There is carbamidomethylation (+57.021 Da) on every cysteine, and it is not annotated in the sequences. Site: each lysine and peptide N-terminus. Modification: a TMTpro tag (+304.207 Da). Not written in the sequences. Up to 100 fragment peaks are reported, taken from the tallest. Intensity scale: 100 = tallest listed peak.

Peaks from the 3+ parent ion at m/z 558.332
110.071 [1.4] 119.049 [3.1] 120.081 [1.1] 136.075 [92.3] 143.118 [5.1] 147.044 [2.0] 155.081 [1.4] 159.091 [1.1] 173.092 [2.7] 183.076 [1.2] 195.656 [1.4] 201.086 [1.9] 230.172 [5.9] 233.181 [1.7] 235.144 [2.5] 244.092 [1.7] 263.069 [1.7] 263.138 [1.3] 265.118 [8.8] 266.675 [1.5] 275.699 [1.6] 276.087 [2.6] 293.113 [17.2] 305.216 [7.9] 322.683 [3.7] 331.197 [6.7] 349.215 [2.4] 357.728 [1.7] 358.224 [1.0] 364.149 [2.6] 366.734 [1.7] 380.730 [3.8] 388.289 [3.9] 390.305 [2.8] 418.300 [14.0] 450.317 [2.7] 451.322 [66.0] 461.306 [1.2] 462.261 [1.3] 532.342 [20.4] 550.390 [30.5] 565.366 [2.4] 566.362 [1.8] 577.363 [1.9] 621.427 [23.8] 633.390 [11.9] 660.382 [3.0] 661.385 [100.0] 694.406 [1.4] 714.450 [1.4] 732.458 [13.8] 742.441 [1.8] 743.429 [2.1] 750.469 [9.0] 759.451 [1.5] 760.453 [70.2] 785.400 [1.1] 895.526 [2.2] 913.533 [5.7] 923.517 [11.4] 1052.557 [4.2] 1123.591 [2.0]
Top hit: LNEVYEAVK
Estimated probability: 0.99
Modifications: only the fixed ones
Molecular formula: C64[13C]14H127N13[15N]4O22
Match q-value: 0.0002
Observed mass: 1671.974 Da
Order taken from the database: none
Explained peaks:
- y1, 451.32
- y2, 550.39
- y2^2, 275.70
- y3, 621.43
- y4, 750.47
- y5, 913.53
- b1, 418.30
- b2, 532.34
- b3, 661.39
- b4, 760.45
- b5, 923.52
- b6, 1052.56
- b7, 1123.59
- y4-H2O, 732.46
- y4-H2O^2, 366.73
- y5-H2O, 895.53
- b4-H2O, 742.44
- b4-NH3, 743.43
- a1, 390.31
- a3, 633.39
- int EA-CO, 173.09
- int EA-H2O, 183.08
- int EA, 201.09
- int VY-CO, 235.14
- int NE, 244.09
- int VY, 263.14
- int YE-CO, 265.12
- int YE, 293.11
- int YEA, 364.15
- imm Y, 136.08
- intact tag, 305.22

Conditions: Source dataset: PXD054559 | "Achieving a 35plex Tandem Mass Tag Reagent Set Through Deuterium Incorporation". Origin (species): Homo sapiens. Experimental condition: material: cells. Peptides were generated by digestion with trypsin. For these spectra the fragmentation method was HCD.